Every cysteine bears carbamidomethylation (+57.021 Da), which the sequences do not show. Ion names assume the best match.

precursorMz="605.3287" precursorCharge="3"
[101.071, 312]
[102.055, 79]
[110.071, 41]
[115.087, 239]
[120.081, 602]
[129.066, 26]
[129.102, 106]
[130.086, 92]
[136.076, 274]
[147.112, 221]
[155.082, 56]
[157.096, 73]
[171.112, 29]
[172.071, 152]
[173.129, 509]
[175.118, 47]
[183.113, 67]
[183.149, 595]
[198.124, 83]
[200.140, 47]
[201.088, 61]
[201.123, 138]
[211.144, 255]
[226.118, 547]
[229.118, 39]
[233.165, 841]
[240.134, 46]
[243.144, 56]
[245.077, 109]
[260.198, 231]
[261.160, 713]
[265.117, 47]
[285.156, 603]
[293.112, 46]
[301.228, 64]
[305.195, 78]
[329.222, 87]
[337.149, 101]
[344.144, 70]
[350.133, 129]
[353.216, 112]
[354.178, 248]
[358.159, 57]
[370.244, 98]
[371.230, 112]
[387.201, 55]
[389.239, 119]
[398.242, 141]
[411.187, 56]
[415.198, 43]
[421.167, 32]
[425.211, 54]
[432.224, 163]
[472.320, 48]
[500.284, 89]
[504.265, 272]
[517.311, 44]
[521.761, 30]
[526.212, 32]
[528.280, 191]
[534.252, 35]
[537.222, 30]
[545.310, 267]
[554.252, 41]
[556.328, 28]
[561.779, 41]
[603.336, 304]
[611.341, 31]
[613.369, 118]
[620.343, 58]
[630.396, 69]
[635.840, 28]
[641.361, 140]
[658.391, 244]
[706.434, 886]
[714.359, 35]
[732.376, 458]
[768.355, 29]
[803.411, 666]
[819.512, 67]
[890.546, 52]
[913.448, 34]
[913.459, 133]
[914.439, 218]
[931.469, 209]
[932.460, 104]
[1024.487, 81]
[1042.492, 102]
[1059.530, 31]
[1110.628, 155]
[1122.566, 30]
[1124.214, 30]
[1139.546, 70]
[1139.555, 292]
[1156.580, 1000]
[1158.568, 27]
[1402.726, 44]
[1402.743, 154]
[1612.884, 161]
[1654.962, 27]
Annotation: 101.071 immonium Q; 102.055 immonium E; 120.081 immonium F; 129.102 y1-H2O; 130.086 y1-NH3; 147.112 y1; 171.112 int IG; 172.071 int GN; 183.149 int LP-CO; 198.124 int PQ-CO; 201.088 int AE; 201.123 int EV-CO; 211.144 int LP; 226.118 int PQ; 229.118 int EV; 233.165 a2; 245.077 int DE; 260.198 y2; 261.160 b2; 285.156 int IGN; 344.144 int EVD; 354.178 int PQQ; 358.159 int DEL; 371.230 y3-H2O; 389.239 y3; 398.242 int IGNL; 425.211 int PQQA; 432.224 int FIGN; 504.265 y4; 517.311 a5; 521.761 y9-NH3++; 528.280 b5-NH3; 545.310 b5; 554.252 int PQQAE; 603.336 y5; 630.396 a6; 641.361 b6-NH3; 658.391 b6; 714.359 y6-H2O; 732.376 y6; 803.411 y7; 913.459 y8-H2O; 914.439 y8-NH3; 931.469 y8; 1059.530 y9; 1139.555 y10-NH3; 1156.580 y10
Rank 1: IFIGNLPQQAEVDELK (secure)
Modified residues: none | Theoretical neutral mass: 1812.9622 Da | Mass error: +1.2 ppm | Intensity explained: 69% | Precursor neutral mass: 1812.964 Da | Stretches of unproven order: I1-F2, I3-N5

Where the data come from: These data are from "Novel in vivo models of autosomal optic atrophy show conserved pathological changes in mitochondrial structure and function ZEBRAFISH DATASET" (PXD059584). The sample was obtained from Danio rerio. Conditions of this sample: material: larval heads. The sample was digested using trypsin. Data acquired on Q Exactive. Processing: isotope clusters collapsed and converted to charge 1; other peaks left as measured.